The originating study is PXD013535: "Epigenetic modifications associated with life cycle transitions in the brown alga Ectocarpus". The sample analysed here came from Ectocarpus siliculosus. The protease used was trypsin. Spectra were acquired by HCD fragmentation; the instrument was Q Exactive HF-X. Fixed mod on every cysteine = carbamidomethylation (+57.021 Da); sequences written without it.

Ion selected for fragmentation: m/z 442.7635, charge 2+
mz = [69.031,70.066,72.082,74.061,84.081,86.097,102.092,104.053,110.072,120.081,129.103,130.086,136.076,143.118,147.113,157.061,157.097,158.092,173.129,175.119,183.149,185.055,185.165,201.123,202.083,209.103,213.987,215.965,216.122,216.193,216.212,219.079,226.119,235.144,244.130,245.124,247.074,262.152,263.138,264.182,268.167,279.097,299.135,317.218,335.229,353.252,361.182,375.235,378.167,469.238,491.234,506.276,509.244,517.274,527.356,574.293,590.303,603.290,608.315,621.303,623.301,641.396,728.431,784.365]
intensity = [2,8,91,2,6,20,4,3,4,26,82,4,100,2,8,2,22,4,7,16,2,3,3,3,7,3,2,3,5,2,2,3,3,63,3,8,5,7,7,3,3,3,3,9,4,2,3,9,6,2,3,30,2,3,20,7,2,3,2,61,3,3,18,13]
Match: GVSNPIGIK (confident)
Mods: none
Molecular formula: C39H69N11O12
Matched intensity: 40%
From protein: Phospho-2-dehydro-3-deoxyheptonate aldolase (Esi_0145_0051, D8LFA5)
Taxon: Ectocarpus siliculosus
Stretches of unproven order: G1-V2, P5-I6, G7-I8
Interpreted peaks: y(1) (147.11), y(3) (317.22), y(5) (527.36), y(5)++ (264.18), y(6) (641.40), y(7) (728.43), b(2) (157.10), b(3) (244.13), y(1)-NH3 (130.09), b(3)-H2O (226.12), a(2) (129.10), PIG internal (268.17), SNP internal (299.14), P immonium (70.07), V immonium (72.08), K-NH3 immonium (84.08), L/I immonium (86.10)
Looks chimeric with: VYDMISR [z=2] - y(1) (175.12), y(2) (262.15), b(2) (263.14), y(3) (375.24), b(3) (378.17), y(4) (506.28), y(5) (621.30), y(6) (784.37)